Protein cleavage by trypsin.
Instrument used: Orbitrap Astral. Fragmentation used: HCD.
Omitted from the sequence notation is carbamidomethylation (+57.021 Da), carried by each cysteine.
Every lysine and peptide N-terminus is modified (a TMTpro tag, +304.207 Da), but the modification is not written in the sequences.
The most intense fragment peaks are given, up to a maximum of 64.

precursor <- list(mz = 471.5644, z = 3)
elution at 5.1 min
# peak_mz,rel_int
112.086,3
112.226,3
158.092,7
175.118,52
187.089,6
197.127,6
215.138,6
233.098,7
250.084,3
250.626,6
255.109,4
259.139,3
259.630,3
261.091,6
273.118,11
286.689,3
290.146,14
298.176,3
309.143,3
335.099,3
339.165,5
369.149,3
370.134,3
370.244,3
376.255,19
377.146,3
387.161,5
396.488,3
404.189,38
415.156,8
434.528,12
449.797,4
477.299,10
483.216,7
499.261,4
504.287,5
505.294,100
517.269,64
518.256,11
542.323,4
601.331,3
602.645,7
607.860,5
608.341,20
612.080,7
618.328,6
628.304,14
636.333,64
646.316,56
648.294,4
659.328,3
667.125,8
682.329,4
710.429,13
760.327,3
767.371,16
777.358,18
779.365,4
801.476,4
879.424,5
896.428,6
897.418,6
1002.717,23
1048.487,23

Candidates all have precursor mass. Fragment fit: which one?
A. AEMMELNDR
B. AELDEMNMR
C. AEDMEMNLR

A

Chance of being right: 0.99
Assignments: 175.118 y(1) +R, 290.146 y(2) +D, 404.189 y(3) +N, 517.269 y(4) +L, 259.139 y(4)^2, 646.316 y(5) +E, 777.358 y(6) +M, 376.255 b(1) +A, 505.294 b(2) +E, 636.333 b(3) +M, 767.371 b(4) +M, 896.428 b(5) +E, 158.092 y(1)-17, 273.118 y(2)-17, 387.161 y(3)-17, 499.261 y(4)-18, 250.626 y(4)-17^2, 628.304 y(5)-18, 760.327 y(6)-17, 618.328 b(3)-18, 477.299 a(2), 608.341 a(3), 261.091 internal EM, 112.086 imm(R-17)